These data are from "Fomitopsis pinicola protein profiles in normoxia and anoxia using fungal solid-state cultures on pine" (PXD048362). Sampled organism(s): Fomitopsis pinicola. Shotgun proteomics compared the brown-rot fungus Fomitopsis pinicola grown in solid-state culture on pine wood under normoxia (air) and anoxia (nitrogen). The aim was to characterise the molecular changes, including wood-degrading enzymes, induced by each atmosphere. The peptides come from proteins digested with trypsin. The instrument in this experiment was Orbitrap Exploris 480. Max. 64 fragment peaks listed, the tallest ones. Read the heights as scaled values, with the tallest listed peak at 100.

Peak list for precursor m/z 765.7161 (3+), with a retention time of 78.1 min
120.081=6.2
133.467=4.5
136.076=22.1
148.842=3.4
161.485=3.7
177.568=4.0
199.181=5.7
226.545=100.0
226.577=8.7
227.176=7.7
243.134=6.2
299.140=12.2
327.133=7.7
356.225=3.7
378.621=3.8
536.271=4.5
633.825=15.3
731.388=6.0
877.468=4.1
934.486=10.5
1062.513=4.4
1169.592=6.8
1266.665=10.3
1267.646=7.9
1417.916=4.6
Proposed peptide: YYLEAELFPPATNHLPYEK
Est. probability: 0.60
Peak identities: {"immonium Y": 136.08, "y11(2+)": 633.83, "a2": 299.14, "b2": 327.13, "y10": 1169.59, "immonium F": 120.08, "y4": 536.27}